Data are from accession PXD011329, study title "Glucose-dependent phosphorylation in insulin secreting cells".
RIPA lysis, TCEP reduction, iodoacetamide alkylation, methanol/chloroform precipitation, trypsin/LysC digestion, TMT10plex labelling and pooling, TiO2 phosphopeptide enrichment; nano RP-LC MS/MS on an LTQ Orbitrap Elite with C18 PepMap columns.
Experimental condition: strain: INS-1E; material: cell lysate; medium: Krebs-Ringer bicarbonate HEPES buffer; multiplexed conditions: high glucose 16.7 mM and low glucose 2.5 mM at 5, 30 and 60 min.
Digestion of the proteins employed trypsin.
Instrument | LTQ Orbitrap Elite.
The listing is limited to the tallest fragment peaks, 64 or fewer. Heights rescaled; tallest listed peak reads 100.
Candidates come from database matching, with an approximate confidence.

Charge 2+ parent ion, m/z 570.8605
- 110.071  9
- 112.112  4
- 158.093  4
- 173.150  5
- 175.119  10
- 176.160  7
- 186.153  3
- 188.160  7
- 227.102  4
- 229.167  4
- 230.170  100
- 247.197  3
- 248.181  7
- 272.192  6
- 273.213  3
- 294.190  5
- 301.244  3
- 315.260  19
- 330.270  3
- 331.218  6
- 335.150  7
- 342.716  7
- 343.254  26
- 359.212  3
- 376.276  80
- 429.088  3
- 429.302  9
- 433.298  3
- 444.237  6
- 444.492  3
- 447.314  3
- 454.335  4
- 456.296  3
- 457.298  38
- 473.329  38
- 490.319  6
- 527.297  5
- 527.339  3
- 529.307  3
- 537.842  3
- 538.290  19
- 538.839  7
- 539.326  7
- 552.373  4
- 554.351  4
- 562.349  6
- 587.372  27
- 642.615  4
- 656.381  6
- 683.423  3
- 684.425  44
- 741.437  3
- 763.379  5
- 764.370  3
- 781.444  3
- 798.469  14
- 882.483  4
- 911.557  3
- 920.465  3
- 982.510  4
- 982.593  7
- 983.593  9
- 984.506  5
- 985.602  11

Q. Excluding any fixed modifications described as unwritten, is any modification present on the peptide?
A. Yes: a TMT 6/10/11-plex tag on the N-terminus and a TMT 6/10/11-plex tag on K7.

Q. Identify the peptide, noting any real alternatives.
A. (tmt)-LNPPGGK(tmt)
Estimated probability: 99%

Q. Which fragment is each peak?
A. 230.17 cleaved tag, 294.19 y4^2, 315.26 a1, 342.72 y5^2, 343.25 b1, 376.28 y1, 429.30 a2, 433.30 y2, 457.30 b2, 490.32 y3, 554.35 b3, 562.35 p-NH3^2, 587.37 y4, 684.43 y5, 781.44 y6-NH3, 798.47 y6

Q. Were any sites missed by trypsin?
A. The peptide contains none.

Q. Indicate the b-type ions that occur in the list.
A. b1, b2 and b3.